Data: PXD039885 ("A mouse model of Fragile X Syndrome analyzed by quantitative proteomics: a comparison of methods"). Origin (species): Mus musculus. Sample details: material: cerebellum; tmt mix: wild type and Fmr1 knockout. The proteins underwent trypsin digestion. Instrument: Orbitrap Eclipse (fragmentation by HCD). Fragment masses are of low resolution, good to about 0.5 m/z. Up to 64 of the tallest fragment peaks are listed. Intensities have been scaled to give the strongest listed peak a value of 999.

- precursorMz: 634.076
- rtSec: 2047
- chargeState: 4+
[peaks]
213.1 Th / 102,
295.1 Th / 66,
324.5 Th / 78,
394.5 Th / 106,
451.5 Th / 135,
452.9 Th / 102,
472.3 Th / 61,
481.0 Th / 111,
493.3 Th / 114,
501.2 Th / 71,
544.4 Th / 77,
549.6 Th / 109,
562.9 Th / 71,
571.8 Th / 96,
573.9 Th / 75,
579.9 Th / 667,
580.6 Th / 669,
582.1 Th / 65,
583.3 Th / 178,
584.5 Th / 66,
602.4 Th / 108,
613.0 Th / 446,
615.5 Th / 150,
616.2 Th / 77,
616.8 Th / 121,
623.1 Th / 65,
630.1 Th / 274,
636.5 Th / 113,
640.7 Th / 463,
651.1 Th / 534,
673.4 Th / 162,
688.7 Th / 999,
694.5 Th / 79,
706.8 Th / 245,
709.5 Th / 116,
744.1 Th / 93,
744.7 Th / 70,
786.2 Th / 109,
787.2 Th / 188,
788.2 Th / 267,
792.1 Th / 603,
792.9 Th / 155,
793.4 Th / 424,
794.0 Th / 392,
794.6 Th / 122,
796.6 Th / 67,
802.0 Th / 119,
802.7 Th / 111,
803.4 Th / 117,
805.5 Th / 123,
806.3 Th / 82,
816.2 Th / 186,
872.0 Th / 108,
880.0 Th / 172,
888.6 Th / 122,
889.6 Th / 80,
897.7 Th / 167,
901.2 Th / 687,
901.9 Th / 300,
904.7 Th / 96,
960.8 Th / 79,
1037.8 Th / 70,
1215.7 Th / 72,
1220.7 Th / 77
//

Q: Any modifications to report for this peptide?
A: Yes. The peptide carries the following: a TMTpro tag on the N-terminus.

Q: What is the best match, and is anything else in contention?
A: (tmtpro)-RGEQQGWNDNRGTDVVLER (0.99)

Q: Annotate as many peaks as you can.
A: b3++ (324.5); b6++ (481.0); b2-NH3 (501.2); y14+++ (544.4); b11+++ (549.6); b7++ (573.9); y10++ (579.9); b13+++ (602.4); y5 (615.5); b14+++ (640.7); b9++ (688.7); y12++ (694.5); b18+++ or y13++ (787.2); y14++ (816.2); y15++ (880.0); y8 (888.6); y8 13C (889.6)

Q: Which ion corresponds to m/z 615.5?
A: m/z 615.5 is due to y5, that is, the last 5 residues (VVLER), charge 1+.

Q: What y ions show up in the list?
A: y5, y8, y10, y12, y14 and y15.